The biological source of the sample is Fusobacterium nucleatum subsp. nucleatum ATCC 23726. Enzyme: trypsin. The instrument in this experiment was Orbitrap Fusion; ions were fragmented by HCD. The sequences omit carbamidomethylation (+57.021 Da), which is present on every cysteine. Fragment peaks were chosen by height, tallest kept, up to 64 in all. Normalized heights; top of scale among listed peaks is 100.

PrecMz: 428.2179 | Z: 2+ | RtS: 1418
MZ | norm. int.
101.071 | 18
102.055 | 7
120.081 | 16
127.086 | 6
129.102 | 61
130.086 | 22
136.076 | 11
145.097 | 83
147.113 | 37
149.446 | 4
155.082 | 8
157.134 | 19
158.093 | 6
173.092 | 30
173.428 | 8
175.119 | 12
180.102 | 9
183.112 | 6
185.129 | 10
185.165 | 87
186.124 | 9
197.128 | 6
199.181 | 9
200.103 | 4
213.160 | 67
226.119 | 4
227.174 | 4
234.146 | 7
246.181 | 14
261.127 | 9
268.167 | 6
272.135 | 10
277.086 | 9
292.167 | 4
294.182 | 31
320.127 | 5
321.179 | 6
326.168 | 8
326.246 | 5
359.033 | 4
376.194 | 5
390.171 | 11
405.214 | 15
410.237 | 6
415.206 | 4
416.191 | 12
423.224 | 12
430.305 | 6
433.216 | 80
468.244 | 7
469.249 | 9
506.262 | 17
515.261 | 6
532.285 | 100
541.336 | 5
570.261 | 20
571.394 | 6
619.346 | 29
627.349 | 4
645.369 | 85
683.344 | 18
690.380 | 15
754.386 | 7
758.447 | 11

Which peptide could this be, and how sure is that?
1) TALM[+15.9949]EFK [near certain, 99%]

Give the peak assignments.
147.11 -> y1, 294.18 -> y2, 423.22 -> y3, 570.26 -> y4, 683.34 -> y5, 754.39 -> y6, 173.09 -> b2, 433.22 -> b4, 129.10 -> y1-18, 130.09 -> y1-17, 405.21 -> y3-18, 506.26 -> y4-64, 619.35 -> y5-64, 690.38 -> y6-64, 155.08 -> b2-18, 268.17 -> b3-18, 415.21 -> b4-18, 145.10 -> a2, 390.17 -> internal LM[+15.9949]E, 102.06 -> E immonium, 120.08 -> F immonium

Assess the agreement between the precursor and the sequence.
Theoretical m/z 428.2177; mass error +0.5 ppm.

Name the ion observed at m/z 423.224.
The peak at m/z 423.224 is the ion y3, which here means the last 3 residues (EFK), charge 1+.

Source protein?
Protein translocase subunit SecD (secD, D5RBP1), residues 108 to 114.

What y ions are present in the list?
y1, y2, y3, y4, y5 and y6.